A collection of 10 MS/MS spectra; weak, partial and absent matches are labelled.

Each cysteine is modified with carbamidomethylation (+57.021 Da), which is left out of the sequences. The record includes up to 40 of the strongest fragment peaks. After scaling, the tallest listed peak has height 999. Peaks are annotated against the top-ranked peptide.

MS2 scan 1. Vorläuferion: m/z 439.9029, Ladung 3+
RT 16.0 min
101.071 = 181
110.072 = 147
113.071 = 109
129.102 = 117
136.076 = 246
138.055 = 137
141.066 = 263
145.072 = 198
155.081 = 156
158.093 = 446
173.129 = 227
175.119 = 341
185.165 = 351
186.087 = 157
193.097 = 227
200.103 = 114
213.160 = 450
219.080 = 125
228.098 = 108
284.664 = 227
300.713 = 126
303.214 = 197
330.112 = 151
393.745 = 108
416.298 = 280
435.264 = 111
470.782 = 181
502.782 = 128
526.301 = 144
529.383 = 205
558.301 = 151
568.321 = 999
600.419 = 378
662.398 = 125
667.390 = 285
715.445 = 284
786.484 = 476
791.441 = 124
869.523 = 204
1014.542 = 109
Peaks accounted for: 786.484 y7; 158.093 a2; 600.419 y5; 175.119 y1; 715.445 y6; 416.298 y3; 529.383 y4; 869.523 y8-CH4SO; 303.214 y2; 101.071 Q immonium; 470.782 y9-CH4SO²⁺; 186.087 b2; 558.301 y10-NH3²⁺; 502.782 y9²⁺; 300.713 y5²⁺; 393.745 y7²⁺
Best match: NAQAM[+15.9949]ADALLKR
Certainty: firm, 99%
Close rivals: none in contention
Intensity explained: 42%
Bonds covered: 9 of 11

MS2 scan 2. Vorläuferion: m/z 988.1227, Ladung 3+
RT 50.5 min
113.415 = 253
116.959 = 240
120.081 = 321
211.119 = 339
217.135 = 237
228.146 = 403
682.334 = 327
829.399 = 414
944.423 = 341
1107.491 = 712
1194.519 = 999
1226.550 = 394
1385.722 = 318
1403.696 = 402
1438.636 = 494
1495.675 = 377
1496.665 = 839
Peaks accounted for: 1194.519 y9; 1107.491 y8; 1438.636 y11; 829.399 y6; 228.146 b2; 1403.696 b13-CH4SO; 1226.550 b11; 1495.675 y12; 944.423 y7; 211.119 b2-NH3; 682.334 y5; 120.081 F immonium
Best match: ARPPGQEM[+15.9949]VDELQGPFSYDFSYWAR
Certainty: good, 90%
Close rivals: none in contention
Intensity explained: 75%
Bonds covered: 9 of 24

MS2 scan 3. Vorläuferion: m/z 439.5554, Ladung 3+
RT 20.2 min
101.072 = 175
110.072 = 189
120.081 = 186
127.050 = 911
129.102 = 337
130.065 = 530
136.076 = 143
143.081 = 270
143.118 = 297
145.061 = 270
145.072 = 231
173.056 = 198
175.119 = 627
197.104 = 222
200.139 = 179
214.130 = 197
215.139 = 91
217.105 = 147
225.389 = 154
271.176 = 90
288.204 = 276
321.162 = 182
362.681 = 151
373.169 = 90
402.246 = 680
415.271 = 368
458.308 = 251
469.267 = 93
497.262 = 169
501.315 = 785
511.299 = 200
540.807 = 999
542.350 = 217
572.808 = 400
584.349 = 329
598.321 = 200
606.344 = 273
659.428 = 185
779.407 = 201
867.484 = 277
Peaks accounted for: 540.807 y9-CH4SO²⁺; 501.315 y4; 402.246 y3; 175.119 y1; 572.808 y9²⁺; 584.349 y5-CH4SO; 867.484 y7-CH4SO; 288.204 y2; 145.061 a2; 173.056 b2; 497.262 internal GRPW; 271.176 y2-NH3
Best match: GDGRPWM[+15.9949]VNIR
Certainty: firm, 99%
Close rivals: none in contention
Intensity explained: 43%
Bonds covered: 5 of 10

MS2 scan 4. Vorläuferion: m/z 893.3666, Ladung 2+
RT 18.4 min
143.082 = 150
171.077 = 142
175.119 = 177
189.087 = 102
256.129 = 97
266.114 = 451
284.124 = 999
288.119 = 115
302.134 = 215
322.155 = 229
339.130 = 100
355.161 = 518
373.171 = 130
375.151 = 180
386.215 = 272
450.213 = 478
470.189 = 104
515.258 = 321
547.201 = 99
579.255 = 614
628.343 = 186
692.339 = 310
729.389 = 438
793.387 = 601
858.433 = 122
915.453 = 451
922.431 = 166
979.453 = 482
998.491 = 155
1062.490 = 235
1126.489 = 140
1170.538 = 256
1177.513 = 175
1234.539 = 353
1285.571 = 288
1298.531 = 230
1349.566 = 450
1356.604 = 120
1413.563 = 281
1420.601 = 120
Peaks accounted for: 284.124 b3-H2O; 579.255 y4; 793.387 y6; 355.161 b4-H2O; 979.453 y8; 450.213 y3; 915.453 y8-CH4SO; 1349.566 y12-CH4SO; 729.389 y6-CH4SO; 1234.539 y11-CH4SO; 515.258 y4-CH4SO; 692.339 y5; 1413.563 y12; 386.215 y3-CH4SO; 1062.490 y9-CH4SO; 1298.531 y11; 322.155 y2; 302.134 b3; 628.343 y5-CH4SO; 375.151 internal STAD; 175.119 y1; 1177.513 y10-CH4SO; 922.431 y7; 171.077 internal ST-H2O; 1126.489 y9; 373.171 b4; 858.433 y7-CH4SO; 1420.601 y13-CH4SO; 288.119 internal TAD; 470.189 b5-H2O; 189.087 internal ST
Best match: [+42.0106]-ASTADGDM[+15.9949]GETLEQM[+15.9949]R
Certainty: firm, 99%
Close rivals: none in contention
Intensity explained: 84%
Bonds covered: 12 of 15

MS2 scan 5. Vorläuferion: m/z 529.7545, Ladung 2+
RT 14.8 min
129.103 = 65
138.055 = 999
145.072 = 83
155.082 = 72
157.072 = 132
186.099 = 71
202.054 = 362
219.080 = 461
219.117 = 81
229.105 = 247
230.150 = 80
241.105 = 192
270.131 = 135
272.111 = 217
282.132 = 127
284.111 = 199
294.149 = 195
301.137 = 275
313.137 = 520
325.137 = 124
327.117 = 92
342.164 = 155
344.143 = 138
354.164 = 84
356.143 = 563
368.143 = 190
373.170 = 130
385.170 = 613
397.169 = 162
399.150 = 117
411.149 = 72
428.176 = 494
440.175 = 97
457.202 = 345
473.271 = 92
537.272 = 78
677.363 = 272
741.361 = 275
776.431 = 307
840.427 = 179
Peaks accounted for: 219.080 b2; 776.431 y8-CH4SO; 741.361 y7; 677.363 y7-CH4SO; 294.149 y2; 840.427 y8; 473.271 y5-CH4SO; 230.150 y2-CH4SO; 537.272 y5; 155.082 b2-CH4SO; 129.103 y1-H2O
Best match: AM[+15.9949]VGFSGVM[+15.9949]K
Certainty: good, 90%
Close rivals: none in contention
Intensity explained: 23%
Bonds covered: 4 of 9

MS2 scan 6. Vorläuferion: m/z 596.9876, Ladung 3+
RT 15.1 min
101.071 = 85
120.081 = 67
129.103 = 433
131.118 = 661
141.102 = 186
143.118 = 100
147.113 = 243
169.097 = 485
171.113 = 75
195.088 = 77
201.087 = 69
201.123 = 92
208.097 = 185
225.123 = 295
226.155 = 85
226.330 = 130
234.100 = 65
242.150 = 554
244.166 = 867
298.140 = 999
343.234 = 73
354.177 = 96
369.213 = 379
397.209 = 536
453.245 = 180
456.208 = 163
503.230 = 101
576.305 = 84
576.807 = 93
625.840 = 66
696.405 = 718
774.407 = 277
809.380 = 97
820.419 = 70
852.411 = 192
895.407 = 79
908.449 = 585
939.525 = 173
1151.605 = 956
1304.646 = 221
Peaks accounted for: 298.140 internal PAE; 1151.605 y10; 244.166 y2; 696.405 y6; 242.150 b2; 397.209 y7-H2O²⁺; 169.097 internal PA; 129.103 y1-H2O; 225.123 b2-NH3; 774.407 y14²⁺; 147.113 y1; 141.102 internal PA-CO; 453.245 internal PQQV; 939.525 y8; 456.208 internal PDKD; 354.177 internal PQQ; 576.807 y10²⁺ M+1; 226.155 y2-H2O; 101.071 Q immonium; 576.305 y10²⁺; 343.234 y3; 201.087 internal AE; 625.840 y11²⁺
Best match: IQPAEVPDKDPQQVPK
Certainty: firm, 99%
Close rivals: none in contention
Intensity explained: 71%
Bonds covered: 8 of 15

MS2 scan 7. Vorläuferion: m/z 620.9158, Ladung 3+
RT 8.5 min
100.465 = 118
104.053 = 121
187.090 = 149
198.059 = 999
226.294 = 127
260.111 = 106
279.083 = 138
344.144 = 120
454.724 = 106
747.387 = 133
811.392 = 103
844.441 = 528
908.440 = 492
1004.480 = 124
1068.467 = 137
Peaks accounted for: 844.441 y8-CH4SO; 908.440 y8; 279.083 b2; 1068.467 y9; 747.387 y7-CH4SO; 1004.480 y9-CH4SO; 104.053 M immonium; 454.724 y8²⁺; 811.392 y7
Best match: M[+15.9949]MPECQCPPHM[+15.9949]TGPR
Certainty: tentative, 45%
Close rivals: MM[+15.9949]PECQCPPHM[+15.9949]TGPR, tentative, 45%
These differ only in where the modification sits.

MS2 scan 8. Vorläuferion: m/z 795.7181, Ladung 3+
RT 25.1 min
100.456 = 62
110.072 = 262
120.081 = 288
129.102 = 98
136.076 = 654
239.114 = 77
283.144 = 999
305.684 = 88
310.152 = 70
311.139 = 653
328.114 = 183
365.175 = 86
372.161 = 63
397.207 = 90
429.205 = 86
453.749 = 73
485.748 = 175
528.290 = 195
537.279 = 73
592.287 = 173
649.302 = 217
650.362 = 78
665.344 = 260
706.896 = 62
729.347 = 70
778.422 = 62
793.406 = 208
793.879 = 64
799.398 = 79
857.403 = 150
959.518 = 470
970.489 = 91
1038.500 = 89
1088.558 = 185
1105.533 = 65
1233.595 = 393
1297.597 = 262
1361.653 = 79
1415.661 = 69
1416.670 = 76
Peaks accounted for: 283.144 a2; 136.076 Y immonium; 311.139 b2; 1233.595 y12-CH4SO; 120.081 F immonium; 110.072 H immonium; 1297.597 y12; 665.344 y6-CH4SO; 649.302 y12²⁺; 793.406 y8-CH4SO; 528.290 y5-CH4SO; 1088.558 b9; 328.114 internal PDD; 485.748 y9²⁺; 592.287 y5; 857.403 y8; 970.489 y9; 397.207 y8-CH4SO²⁺; 365.175 y6²⁺; 429.205 y8²⁺; 1361.653 y13-CH4SO; 239.114 internal TH; 1416.670 b12 M+1; 453.749 y9-CH4SO²⁺; 310.152 internal ATH; 729.347 y6; 1415.661 b12
Best match: YFLQATHVQPDDIGAHM[+15.9949]NVGR
Certainty: good, 90%
Close rivals: none in contention
Intensity explained: 82%
Bonds covered: 6 of 20

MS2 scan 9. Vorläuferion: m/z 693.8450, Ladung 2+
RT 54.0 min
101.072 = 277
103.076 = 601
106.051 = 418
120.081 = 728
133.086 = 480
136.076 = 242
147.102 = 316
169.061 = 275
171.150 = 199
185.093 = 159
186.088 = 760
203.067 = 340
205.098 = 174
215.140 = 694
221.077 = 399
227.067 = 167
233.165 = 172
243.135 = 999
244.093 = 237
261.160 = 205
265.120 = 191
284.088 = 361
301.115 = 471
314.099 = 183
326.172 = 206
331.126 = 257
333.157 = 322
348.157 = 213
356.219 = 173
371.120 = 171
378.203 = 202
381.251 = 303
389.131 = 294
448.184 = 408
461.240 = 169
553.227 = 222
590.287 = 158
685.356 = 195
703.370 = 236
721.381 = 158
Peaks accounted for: 243.135 b2; 186.088 internal GQ; 120.081 F immonium; 215.140 a2; 301.115 internal GQD; 106.051 y1; 448.184 internal FGQD; 221.077 y2; 203.067 y2-H2O; 333.157 internal FGQ; 389.131 y4-NH3; 101.072 Q immonium; 331.126 y3-H2O; 136.076 Y immonium; 244.093 internal QD; 703.370 b6-H2O; 553.227 y5; 261.160 internal LF; 378.203 internal TYL; 265.120 internal TY; 205.098 internal FG; 356.219 b3; 233.165 internal LF-CO; 721.381 b6
Best match: LELTTYLFGQDS
Certainty: firm, 99%
Close rivals: none in contention
Intensity explained: 67%
Bonds covered: 6 of 11

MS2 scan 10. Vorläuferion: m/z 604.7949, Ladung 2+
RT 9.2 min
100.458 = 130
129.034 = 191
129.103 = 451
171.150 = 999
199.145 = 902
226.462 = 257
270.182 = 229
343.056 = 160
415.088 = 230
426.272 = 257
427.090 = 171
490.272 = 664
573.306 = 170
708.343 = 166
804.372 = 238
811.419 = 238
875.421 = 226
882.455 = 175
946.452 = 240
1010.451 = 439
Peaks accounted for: 171.150 a2; 199.145 b2; 490.272 y4; 129.103 y1-H2O; 1010.451 y9; 426.272 y4-CH4SO; 946.452 y9-CH4SO; 804.372 y7-CH4SO; 270.182 b3; 573.306 y5-CH4SO; 708.343 y6
Best match: VVAACAM[+15.9949]PVM[+15.9949]K
Certainty: good, 90%
Close rivals: none in contention
Intensity explained: 73%
Bonds covered: 4 of 10

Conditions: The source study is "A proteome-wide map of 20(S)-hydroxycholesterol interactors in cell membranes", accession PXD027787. Species sampled: Mus musculus. Conditions of this sample: strain: NIH3T3; material: cell lysate; extract: biotinylated 20(S)-hydroxycholesterol probe pulldown. Digestion was done with trypsin. The fragmentation method was HCD.